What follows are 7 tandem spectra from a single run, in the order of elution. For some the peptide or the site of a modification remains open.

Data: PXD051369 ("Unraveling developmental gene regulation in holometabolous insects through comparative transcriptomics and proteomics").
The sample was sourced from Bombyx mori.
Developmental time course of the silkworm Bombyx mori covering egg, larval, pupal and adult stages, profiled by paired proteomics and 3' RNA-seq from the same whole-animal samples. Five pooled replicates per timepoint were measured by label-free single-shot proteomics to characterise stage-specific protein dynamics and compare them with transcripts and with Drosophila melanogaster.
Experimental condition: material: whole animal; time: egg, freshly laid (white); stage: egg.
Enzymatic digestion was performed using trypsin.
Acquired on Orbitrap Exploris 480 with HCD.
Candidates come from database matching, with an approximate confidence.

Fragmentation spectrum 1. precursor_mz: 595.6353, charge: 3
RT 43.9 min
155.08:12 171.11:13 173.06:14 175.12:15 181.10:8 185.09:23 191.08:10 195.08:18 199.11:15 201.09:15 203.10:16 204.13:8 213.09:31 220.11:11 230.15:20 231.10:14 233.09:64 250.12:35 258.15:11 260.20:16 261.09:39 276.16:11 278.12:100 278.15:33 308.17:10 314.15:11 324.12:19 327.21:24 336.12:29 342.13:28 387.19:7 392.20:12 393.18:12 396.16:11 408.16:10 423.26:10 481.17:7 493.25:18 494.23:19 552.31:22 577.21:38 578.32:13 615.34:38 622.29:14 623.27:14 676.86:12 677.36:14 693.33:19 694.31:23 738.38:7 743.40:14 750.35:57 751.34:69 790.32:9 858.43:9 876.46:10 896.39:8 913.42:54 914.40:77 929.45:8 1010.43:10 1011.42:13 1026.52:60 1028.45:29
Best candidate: ETEAPTKPADGAPLEEK isolated at M+2
How sure: firm, 99%
Runners-up: nothing close
Mods: none; Molecular formula: C76H123N19O30; Explained intensity: 19%; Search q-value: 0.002; Measured neutral mass: 1783.884 Da (M+2 peak)
Ion assignments: 203.10: y3++ | 213.09: b2-H2O | 231.10: b2 | 258.15: y2-H2O | 276.16: y2 | 308.17: y5++ | 342.13: b3-H2O | 387.19: y3-H2O | 615.34: y5 | 676.86: y13++ | 677.36: y13++ M+1 | 743.40: y7 | 858.43: y8 | 1026.52: y10

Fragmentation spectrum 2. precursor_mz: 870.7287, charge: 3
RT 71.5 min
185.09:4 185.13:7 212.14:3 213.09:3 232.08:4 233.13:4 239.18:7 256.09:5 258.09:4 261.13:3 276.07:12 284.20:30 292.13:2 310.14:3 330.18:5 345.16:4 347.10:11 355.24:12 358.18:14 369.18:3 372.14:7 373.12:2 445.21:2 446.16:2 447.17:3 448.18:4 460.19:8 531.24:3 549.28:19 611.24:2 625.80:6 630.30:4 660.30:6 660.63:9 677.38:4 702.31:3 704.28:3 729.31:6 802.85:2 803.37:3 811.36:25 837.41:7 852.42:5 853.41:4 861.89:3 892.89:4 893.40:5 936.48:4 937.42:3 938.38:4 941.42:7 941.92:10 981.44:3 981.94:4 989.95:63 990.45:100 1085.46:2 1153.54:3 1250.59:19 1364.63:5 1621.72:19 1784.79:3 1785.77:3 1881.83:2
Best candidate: AVIAC(cam)DPPYPC(cam)NPGC(cam)VC(cam)KPNYR isolated at M+2
How sure: firm, 98%
Runners-up: nothing close
Mods: carbamidomethylation on C5, carbamidomethylation on C11, carbamidomethylation on C15 and carbamidomethylation on C17; Molecular formula: C111H170N32O33S4; Explained intensity: 84%; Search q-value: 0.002; Measured neutral mass: 2609.164 Da (M+2 peak)
Ion assignments: 185.09: int. DP-CO | 185.13: int. IA | 213.09: int. DP | 232.08: int. AC(cam) | 233.13: int. PY-CO | 258.09: int. PC(cam) | 261.13: int. PY | 276.07: int. C(cam)D | 284.20: b3 | 310.14: int. DPP | 345.16: int. IAC(cam) | 347.10: int. AC(cam)D | 355.24: b4 | 358.18: int. PPY | 372.14: int. PC(cam)N | 373.12: int. C(cam)DP | 460.19: int. IAC(cam)D | 549.28: y4 | 625.80: y10++ | 630.30: b6 | 677.38: y5 | 702.31: int. PGC(cam)VC(cam)K | 729.31: int. PPYPC(cam)N | 802.85: y13-NH3++ | 811.36: y13++ | 837.41: y6 | 892.89: y14++ | 893.40: y14++ M+1 | 936.48: y7 | 941.42: y15++ | 941.92: y15++ M+1 | 981.44: y16-NH3++ | 981.94: y16-NH3++ M+1 | 989.95: y16++ | 990.45: y16++ M+1 | 1153.54: y9 | 1250.59: y10 | 1364.63: y11 | 1621.72: y13 | 1784.79: y14 | 1881.83: y15

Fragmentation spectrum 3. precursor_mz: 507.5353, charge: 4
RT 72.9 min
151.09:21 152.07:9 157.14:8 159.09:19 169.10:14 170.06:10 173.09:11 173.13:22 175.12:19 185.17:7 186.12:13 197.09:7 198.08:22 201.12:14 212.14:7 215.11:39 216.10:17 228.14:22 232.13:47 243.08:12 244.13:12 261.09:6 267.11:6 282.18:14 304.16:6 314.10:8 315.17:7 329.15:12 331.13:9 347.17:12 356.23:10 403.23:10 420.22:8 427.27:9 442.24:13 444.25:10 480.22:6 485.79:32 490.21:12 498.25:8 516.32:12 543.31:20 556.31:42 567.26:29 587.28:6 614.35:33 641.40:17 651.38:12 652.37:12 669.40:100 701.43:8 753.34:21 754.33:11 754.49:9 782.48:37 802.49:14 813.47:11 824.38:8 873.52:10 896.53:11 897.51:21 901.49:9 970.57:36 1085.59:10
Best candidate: KDSLVAISQDPATK(cam)IVER
How sure: good, 90%
Runners-up: nothing close
Mods: carbamidomethylation on K14; Molecular formula: C87H151N25O30; Explained intensity: 23%; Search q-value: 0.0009; Measured neutral mass: 2026.112 Da
Ion assignments: 175.12: y1 | 244.13: b2 | 304.16: y2 | 331.13: int. SQD | 403.23: y3 | 444.25: b4 | 485.79: y8++ | 516.32: y4 | 543.31: b5 | 614.35: b6 | 701.43: y5 | 802.49: y6 | 873.52: y7 | 970.57: y8 | 1085.59: y9

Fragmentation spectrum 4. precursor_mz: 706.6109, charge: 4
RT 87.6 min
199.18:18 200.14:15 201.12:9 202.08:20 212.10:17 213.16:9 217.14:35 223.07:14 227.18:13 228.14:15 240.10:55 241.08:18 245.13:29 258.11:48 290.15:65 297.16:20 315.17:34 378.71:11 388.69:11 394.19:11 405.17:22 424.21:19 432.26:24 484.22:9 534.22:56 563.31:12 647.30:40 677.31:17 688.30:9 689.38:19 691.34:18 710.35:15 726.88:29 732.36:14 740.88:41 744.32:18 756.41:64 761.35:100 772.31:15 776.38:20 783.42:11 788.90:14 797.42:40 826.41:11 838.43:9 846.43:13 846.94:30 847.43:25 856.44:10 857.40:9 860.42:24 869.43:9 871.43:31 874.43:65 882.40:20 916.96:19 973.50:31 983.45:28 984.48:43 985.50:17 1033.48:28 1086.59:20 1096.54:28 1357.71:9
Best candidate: EQPFLQYHTHK(cam)DGVLVINIEDDR
How sure: speculative, 15%
Runners-up: EQPFLQYHTH(cam)KDGVLVINIEDDR, speculative, 10%; EQPFLQYH(cam)THKDGVLVINIEDDR, speculative, 10%
Measured neutral mass: 2822.414 Da
Ion assignments for the first candidate: 200.14: int. IN-CO | 213.16: int. VL | 217.14: int. PF-CO | 228.14: int. IN | 240.10: b2-H2O | 241.08: b2-NH3 | 245.13: int. PF | 258.11: b2 | 290.15: y2 | 405.17: y3 | 484.22: b4-H2O | 534.22: y4 | 647.30: y5 | 744.32: y6-NH3 | 761.35: y6 | 857.40: y7-NH3 | 860.42: b14-H2O++ | 869.43: b14++ | 874.43: y7 | 916.96: b15-H2O++ | 973.50: y8 | 1086.59: y9 | 1096.54: y18-NH3++ | 1357.71: y12

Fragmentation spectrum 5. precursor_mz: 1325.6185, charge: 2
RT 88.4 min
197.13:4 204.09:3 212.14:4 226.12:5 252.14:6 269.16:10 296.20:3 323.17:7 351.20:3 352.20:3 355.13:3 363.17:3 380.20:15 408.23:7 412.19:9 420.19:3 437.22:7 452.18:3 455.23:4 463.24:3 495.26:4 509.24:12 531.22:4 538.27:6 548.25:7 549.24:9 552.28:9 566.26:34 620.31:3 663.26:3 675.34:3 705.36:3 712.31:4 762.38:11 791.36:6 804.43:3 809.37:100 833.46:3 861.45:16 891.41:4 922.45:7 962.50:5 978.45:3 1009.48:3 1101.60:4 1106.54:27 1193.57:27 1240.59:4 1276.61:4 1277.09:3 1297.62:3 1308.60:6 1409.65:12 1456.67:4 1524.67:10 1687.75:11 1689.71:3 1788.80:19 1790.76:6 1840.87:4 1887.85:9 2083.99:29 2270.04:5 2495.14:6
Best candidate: GPPQGEPVVTYDTDSPSLPC(cam)GSGGFK isolated at M+1
How sure: firm, 99%
Runners-up: nothing close
Mods: carbamidomethylation on C20; Molecular formula: C115H173N29O41S; Explained intensity: 87%; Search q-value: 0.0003; Measured neutral mass: 2649.222 Da (M+1 peak)
Ion assignments: 197.13: int. PV | 226.12: int. PQ | 252.14: b3 | 296.20: int. PVV | 323.17: int. PPQ | 351.20: y3 | 352.20: a4 | 363.17: b4-NH3 | 380.20: b4 | 408.23: y4 | 412.19: int. PQGE | 420.19: b5-NH3 | 437.22: b5 | 495.26: y5 | 509.24: int. PPQGE | 538.27: a6 | 548.25: b6-H2O | 549.24: b6-NH3 | 552.28: y6 | 566.26: b6 | 675.34: int. PVVTYD | 712.31: y7 | 762.38: b8 | 791.36: y8-H2O | 809.37: y8 | 833.46: a9 | 861.45: b9 | 922.45: y9 | 962.50: b10 | 1009.48: y10 | 1106.54: y11 | 1193.57: y12 | 1240.59: b12 | 1308.60: y13 | 1409.65: y14 | 1456.67: b14 | 1524.67: y15 | 1687.75: y16 | 1788.80: y17 | 1840.87: b18 | 1887.85: y18 | 2083.99: y20 | 2270.04: y22 | 2495.14: y24

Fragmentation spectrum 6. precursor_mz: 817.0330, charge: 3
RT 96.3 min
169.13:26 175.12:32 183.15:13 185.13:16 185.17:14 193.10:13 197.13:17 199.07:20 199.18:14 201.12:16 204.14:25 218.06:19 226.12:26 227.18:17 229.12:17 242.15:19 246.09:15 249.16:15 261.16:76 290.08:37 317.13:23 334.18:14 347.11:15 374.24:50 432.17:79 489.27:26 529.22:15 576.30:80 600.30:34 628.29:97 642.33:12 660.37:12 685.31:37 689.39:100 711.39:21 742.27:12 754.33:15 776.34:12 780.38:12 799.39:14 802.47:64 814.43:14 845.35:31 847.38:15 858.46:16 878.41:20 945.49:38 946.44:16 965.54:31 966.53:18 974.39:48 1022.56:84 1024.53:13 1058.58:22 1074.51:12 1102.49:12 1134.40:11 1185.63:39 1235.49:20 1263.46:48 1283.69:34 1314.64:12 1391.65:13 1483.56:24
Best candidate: RC(cam)DPVGC(cam)EC(cam)EYGYILSDIGGK isolated at M+1
How sure: firm, 99%
Runners-up: nothing close
Mods: carbamidomethylation on C2, carbamidomethylation on C7 and carbamidomethylation on C9; Molecular formula: C102H158N28O36S3; Explained intensity: 67%; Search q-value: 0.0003; Measured neutral mass: 2448.077 Da (M+1 peak)
Ion assignments: 169.13: int. PV-CO | 197.13: int. PV | 199.18: int. IL-CO | 201.12: int. LS | 204.14: y2 | 218.06: int. GC(cam) | 227.18: int. IL | 229.12: int. DI | 261.16: y3 | 290.08: int. C(cam)E | 317.13: int. VGC(cam) | 334.18: int. GYI | 347.11: int. GC(cam)E | 374.24: y4 | 432.17: b3 | 489.27: y5 | 529.22: b4 | 576.30: y6 | 600.30: a5 | 628.29: b5 | 685.31: b6 | 689.39: y7 | 802.47: y8 | 845.35: b7 | 965.54: y9 | 974.39: b8 | 1022.56: y10 | 1185.63: y11 | 1263.46: b10 | 1483.56: b12

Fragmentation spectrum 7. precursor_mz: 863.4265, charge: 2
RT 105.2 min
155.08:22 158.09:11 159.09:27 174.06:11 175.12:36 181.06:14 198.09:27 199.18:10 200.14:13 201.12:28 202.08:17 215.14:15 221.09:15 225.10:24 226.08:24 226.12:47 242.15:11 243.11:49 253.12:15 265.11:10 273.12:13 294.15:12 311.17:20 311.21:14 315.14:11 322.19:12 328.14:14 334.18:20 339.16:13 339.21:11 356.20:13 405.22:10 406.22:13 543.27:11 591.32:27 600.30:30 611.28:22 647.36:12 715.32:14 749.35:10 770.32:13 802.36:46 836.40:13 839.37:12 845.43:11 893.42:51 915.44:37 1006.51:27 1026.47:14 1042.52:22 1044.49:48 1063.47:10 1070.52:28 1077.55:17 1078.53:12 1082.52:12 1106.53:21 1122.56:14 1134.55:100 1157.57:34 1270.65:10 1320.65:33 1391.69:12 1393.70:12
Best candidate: YGIAWGALGSAETC(cam)LR isolated at M+1
How sure: good, 90%
Runners-up: nothing close
Mods: carbamidomethylation on C14; Molecular formula: C76H117N21O23S; Explained intensity: 29%; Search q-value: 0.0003; Measured neutral mass: 1724.838 Da (M+1 peak)
Ion assignments: 158.09: y1-NH3 | 159.09: W immonium | 175.12: y1 | 221.09: b2 | 242.15: int. GIA | 334.18: b3 | 405.22: b4 | 836.40: y7 | 893.42: y8 | 1006.51: y9 | 1077.55: y10 | 1134.55: y11 | 1320.65: y12 | 1391.69: y13